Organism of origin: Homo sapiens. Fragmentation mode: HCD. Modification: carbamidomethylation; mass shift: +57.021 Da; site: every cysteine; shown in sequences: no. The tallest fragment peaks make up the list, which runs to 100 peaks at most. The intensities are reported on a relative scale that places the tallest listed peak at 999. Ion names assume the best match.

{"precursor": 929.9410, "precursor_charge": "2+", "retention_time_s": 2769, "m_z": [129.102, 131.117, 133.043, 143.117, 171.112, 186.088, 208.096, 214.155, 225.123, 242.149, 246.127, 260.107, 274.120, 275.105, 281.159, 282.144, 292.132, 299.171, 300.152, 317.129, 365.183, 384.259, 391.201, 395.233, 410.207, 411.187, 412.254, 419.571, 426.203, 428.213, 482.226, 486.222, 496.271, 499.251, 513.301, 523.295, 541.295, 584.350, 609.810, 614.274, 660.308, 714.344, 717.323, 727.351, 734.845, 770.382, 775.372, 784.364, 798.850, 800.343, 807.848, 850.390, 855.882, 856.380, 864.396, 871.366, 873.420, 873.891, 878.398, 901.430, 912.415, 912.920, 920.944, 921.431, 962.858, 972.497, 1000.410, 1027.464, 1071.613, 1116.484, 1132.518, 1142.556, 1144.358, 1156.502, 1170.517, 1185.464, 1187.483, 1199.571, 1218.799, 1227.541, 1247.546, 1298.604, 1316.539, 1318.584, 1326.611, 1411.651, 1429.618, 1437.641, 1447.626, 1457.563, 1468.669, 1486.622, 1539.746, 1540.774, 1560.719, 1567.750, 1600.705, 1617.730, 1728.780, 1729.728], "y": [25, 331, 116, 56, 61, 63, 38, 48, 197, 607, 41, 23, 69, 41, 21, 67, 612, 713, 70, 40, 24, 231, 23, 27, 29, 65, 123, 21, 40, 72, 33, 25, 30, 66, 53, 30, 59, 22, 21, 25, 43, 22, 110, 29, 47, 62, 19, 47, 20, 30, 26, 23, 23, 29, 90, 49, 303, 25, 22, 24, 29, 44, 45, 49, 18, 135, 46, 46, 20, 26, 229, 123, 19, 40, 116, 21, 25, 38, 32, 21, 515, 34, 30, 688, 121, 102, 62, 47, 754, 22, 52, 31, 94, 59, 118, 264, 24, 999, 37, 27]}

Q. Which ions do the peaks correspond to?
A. 292.132 y2; 391.201 y3; 660.308 y6; 717.323 y7; 873.420 y8; 972.497 y9; 1132.518 y10; 1247.546 y11; 1318.584 y12; 1447.626 y13; 1560.719 y14; 1617.730 y15; 242.149 b2; 299.171 b3; 412.254 b4; 541.295 b5; 727.351 b7; 1142.556 b10; 1199.571 b11; 1411.651 b13; 1468.669 b14; 734.845 b14²⁺; 1567.750 b15; 864.396 b16²⁺; 274.120 y2-H2O; 428.213 y8-H2O²⁺; 1429.618 y13-H2O; 1600.705 y15-NH3; 1728.780 y16-NH3; 225.123 b2-NH3; 281.159 b3-H2O; 282.144 b3-NH3; 395.233 b4-NH3; 775.372 b15-H2O²⁺; 855.882 b16-NH3²⁺; 214.155 a2; 384.259 a4; 513.301 a5; 1539.746 a15; 920.944 p-H2O²⁺; 921.431 p-NH3²⁺; 143.117 GL-CO internal; 171.112 GL internal; 186.088 QG internal; 260.107 CV internal; 300.152 GLE internal; 317.129 GVC internal; 133.043 immonium C(cam); 856.380 b16-NH3²⁺ isotope

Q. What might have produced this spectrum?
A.
- LQGLEADCVRGPDGVCL (99%)

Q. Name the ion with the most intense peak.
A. The annotation at m/z 1617.730 is y15, which stands for the last 15 residues (GLEADCVRGPDGVCL), charge 1+.